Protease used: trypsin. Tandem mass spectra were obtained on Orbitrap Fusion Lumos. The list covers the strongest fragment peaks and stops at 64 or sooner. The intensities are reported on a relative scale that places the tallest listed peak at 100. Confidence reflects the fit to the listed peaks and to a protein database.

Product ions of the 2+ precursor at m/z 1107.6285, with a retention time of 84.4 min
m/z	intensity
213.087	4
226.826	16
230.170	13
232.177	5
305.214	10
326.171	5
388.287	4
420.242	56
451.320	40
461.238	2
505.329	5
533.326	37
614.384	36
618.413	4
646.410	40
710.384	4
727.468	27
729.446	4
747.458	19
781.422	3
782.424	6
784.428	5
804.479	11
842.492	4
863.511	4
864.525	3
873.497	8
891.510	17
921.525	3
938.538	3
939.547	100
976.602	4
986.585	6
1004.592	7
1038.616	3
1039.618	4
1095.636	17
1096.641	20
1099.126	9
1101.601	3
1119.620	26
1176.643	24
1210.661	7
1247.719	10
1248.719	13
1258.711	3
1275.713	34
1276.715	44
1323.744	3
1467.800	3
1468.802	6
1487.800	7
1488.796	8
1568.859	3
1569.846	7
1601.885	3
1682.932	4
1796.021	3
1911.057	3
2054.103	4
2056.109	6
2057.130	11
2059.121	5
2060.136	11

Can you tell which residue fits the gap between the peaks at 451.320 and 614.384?
The residue mass of tyrosine (Y) is 163.063, which matches the gap of 163.064.

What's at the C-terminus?
K, lysine.

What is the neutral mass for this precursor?
Neutral mass: 2213.242 Da; formula: (m/z − 1.00728) × 2.

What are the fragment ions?
213.087	internal-PD
305.214	whole tag
326.171	internal-PDI
420.242	b1
451.320	y1
505.329	a2
533.326	b2
614.384	y2
618.413	a3
646.410	b3
727.468	y3
729.446	b4-H2O
747.458	b4
804.479	b5
842.492	y4
863.511	a6
873.497	b6-H2O
891.510	b6
939.547	y5
976.602	a7
986.585	b7-H2O
1004.592	b7
1038.616	y6
1039.618	y6 isotope
1095.636	y7
1096.641	y7 isotope
1099.126	precursor-NH3^2+
1119.620	b8
1176.643	b9
1210.661	y8
1247.719	a10
1248.719	a10 isotope
1275.713	b10
1276.715	b10 isotope
1323.744	y9
1467.800	y11
1487.800	b12
1488.796	b12 isotope
1568.859	y12

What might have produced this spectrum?
[+304.2071]-DILTGSIDGVPDIYK[+304.2071]
Conf.: 0.99
Next best: none found

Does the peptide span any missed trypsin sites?
None present.

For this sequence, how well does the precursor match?
Compared with the calculated m/z (1107.6293), the error amounts to -0.7 ppm.